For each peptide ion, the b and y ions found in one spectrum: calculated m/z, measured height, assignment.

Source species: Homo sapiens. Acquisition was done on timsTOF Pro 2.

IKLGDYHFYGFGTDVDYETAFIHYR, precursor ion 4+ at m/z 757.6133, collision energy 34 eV
mz = 242.186 rel = 111 ann = b2
mz = 338.182 rel = 592 ann = y2
mz = 355.270 rel = 379 ann = b3
mz = 368.200 rel = 102 ann = y5^2
mz = 403.719 rel = 379 ann = y6^2
mz = 414.224 rel = 416 ann = b7^2
mz = 454.243 rel = 620 ann = y7^2
mz = 475.241 rel = 999 ann = y3
mz = 518.764 rel = 407 ann = y8^2
mz = 527.319 rel = 287 ann = b5
mz = 569.290 rel = 333 ann = b9^2
mz = 588.325 rel = 102 ann = y4
mz = 600.296 rel = 564 ann = y9^2
mz = 699.846 rel = 796 ann = b12^2
mz = 735.394 rel = 416 ann = y5
mz = 750.370 rel = 398 ann = b13^2
mz = 806.431 rel = 768 ann = y6
mz = 807.883 rel = 222 ann = b14^2
mz = 827.441 rel = 120 ann = b7
mz = 857.417 rel = 287 ann = b15^2
mz = 907.478 rel = 92 ann = y7
mz = 914.931 rel = 435 ann = b16^2
mz = 945.936 rel = 194 ann = y16^2
mz = 974.509 rel = 231 ann = b8
mz = 1027.468 rel = 92 ann = y17^2
mz = 1036.521 rel = 222 ann = y8
mz = 1060.984 rel = 222 ann = b18^2
mz = 1147.026 rel = 92 ann = b20^2
mz = 1199.584 rel = 213 ann = y9
mz = 1277.102 rel = 407 ann = b22^2
mz = 1314.611 rel = 92 ann = y10
mz = 1345.632 rel = 204 ann = b23^2
mz = 1528.707 rel = 111 ann = y12

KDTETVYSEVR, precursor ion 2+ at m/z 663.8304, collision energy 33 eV
mz = 274.187 rel = 637 ann = y2
mz = 345.177 rel = 362 ann = b3
mz = 403.230 rel = 753 ann = y3
mz = 474.219 rel = 956 ann = b4
mz = 490.262 rel = 724 ann = y4
mz = 575.267 rel = 159 ann = b5
mz = 653.325 rel = 739 ann = y5
mz = 674.336 rel = 463 ann = b6
mz = 752.394 rel = 622 ann = y6
mz = 837.399 rel = 159 ann = b7
mz = 853.441 rel = 999 ann = y7
mz = 982.484 rel = 478 ann = y8
mz = 1053.474 rel = 217 ann = b9
mz = 1083.532 rel = 348 ann = y9
mz = 1152.542 rel = 536 ann = b10
mz = 1198.559 rel = 594 ann = y10

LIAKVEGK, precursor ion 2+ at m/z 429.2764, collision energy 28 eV
mz = 333.177 rel = 591 ann = y3
mz = 432.245 rel = 346 ann = y4
mz = 525.376 rel = 276 ann = b5
mz = 560.340 rel = 220 ann = y5
mz = 631.377 rel = 999 ann = y6
mz = 744.461 rel = 69 ann = y7

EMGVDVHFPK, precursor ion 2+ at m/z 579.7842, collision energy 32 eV
mz = 244.166 rel = 876 ann = y2
mz = 318.112 rel = 543 ann = b3
mz = 391.234 rel = 999 ann = y3
mz = 417.180 rel = 368 ann = b4
mz = 528.293 rel = 824 ann = y4
mz = 627.361 rel = 859 ann = y5
mz = 631.276 rel = 403 ann = b6
mz = 742.388 rel = 946 ann = y6
mz = 768.334 rel = 193 ann = b7
mz = 841.457 rel = 193 ann = y7
mz = 898.478 rel = 946 ann = y8
mz = 1029.519 rel = 701 ann = y9

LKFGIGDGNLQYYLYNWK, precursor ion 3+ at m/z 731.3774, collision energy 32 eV
mz = 333.192 rel = 456 ann = y2
mz = 389.255 rel = 999 ann = b3
mz = 446.276 rel = 629 ann = b4
mz = 447.235 rel = 691 ann = y3
mz = 451.740 rel = 123 ann = b9^2
mz = 508.282 rel = 296 ann = b10^2
mz = 525.258 rel = 974 ann = y7^2
mz = 559.360 rel = 555 ann = b5
mz = 572.311 rel = 123 ann = b11^2
mz = 589.287 rel = 321 ann = y8^2
mz = 610.298 rel = 641 ann = y4
mz = 616.382 rel = 654 ann = b6
mz = 645.830 rel = 271 ann = y9^2
mz = 653.843 rel = 395 ann = b12^2
mz = 723.382 rel = 888 ann = y5
mz = 731.409 rel = 567 ann = b7
mz = 886.446 rel = 555 ann = y6
mz = 902.473 rel = 271 ann = b9
mz = 1015.557 rel = 542 ann = b10
mz = 1049.509 rel = 456 ann = y7
mz = 1143.616 rel = 123 ann = b11
mz = 1177.568 rel = 419 ann = y8
mz = 1290.652 rel = 136 ann = y9
mz = 1306.679 rel = 247 ann = b12

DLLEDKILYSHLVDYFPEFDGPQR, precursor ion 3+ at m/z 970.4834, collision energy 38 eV
mz = 342.202 rel = 106 ann = b3
mz = 457.252 rel = 542 ann = y4
mz = 586.272 rel = 244 ann = b5
mz = 664.348 rel = 255 ann = b11^2
mz = 714.367 rel = 106 ann = b6
mz = 720.890 rel = 234 ann = b12^2
mz = 770.424 rel = 436 ann = b13^2
mz = 827.938 rel = 128 ann = b14^2
mz = 848.390 rel = 287 ann = y7
mz = 909.470 rel = 117 ann = b15^2
mz = 945.442 rel = 999 ann = y8
mz = 983.004 rel = 500 ann = b16^2
mz = 1092.511 rel = 425 ann = y9
mz = 1169.586 rel = 627 ann = b19^2
mz = 1227.099 rel = 138 ann = b20^2
mz = 1255.574 rel = 510 ann = y10
mz = 1255.610 rel = 106 ann = b21^2
mz = 1284.624 rel = 266 ann = y21^2
mz = 1327.689 rel = 213 ann = b11
mz = 1469.670 rel = 223 ann = y12

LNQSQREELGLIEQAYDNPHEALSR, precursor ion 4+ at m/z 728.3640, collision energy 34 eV
mz = 356.193 rel = 408 ann = b3
mz = 356.690 rel = 754 ann = y6^2
mz = 405.217 rel = 999 ann = y7^2
mz = 443.225 rel = 428 ann = b4
mz = 446.272 rel = 724 ann = y4
mz = 462.238 rel = 469 ann = y8^2
mz = 493.239 rel = 387 ann = b8^2
mz = 519.752 rel = 612 ann = y9^2
mz = 549.781 rel = 306 ann = b9^2
mz = 575.315 rel = 530 ann = y5
mz = 578.291 rel = 449 ann = b10^2
mz = 601.283 rel = 622 ann = y10^2
mz = 634.833 rel = 275 ann = b11^2
mz = 636.802 rel = 816 ann = y11^2
mz = 700.831 rel = 428 ann = y12^2
mz = 712.374 rel = 214 ann = y6
mz = 765.353 rel = 245 ann = y13^2
mz = 809.426 rel = 306 ann = y7
mz = 821.895 rel = 918 ann = y14^2
mz = 906.947 rel = 510 ann = y16^2
mz = 923.469 rel = 530 ann = y8
mz = 985.470 rel = 449 ann = b8
mz = 1038.496 rel = 245 ann = y9
mz = 1098.554 rel = 102 ann = b9
mz = 1155.575 rel = 489 ann = b10
mz = 1168.567 rel = 122 ann = b20^2
mz = 1201.560 rel = 122 ann = y10
mz = 1268.607 rel = 112 ann = b22^2
mz = 1268.659 rel = 571 ann = b11
mz = 1272.597 rel = 255 ann = y11

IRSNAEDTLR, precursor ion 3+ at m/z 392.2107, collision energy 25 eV
mz = 357.224 rel = 277 ann = b3
mz = 389.251 rel = 385 ann = y3
mz = 471.267 rel = 999 ann = b4
mz = 504.278 rel = 662 ann = y4
mz = 531.270 rel = 530 ann = y9^2
mz = 542.305 rel = 421 ann = b5
mz = 633.320 rel = 325 ann = y5
mz = 671.347 rel = 313 ann = b6
mz = 786.374 rel = 686 ann = b7

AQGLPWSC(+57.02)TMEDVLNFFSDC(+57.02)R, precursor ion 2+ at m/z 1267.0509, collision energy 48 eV
mz = 257.124 rel = 999 ann = b3
mz = 335.150 rel = 926 ann = y2
mz = 370.208 rel = 317 ann = b4
mz = 450.177 rel = 828 ann = y3
mz = 537.209 rel = 329 ann = y4
mz = 653.341 rel = 134 ann = b6
mz = 684.277 rel = 597 ann = y5
mz = 945.388 rel = 621 ann = y7
mz = 1058.472 rel = 573 ann = y8
mz = 1272.568 rel = 134 ann = y10

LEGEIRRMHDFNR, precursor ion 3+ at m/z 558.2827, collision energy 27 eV
mz = 243.134 rel = 347 ann = b2
mz = 289.162 rel = 354 ann = y2
mz = 300.155 rel = 220 ann = b3
mz = 429.198 rel = 78 ann = b4
mz = 542.282 rel = 142 ann = b5
mz = 551.257 rel = 241 ann = y4
mz = 566.283 rel = 999 ann = y8^2
mz = 622.825 rel = 156 ann = y9^2
mz = 687.346 rel = 369 ann = y10^2
mz = 1131.559 rel = 305 ann = y8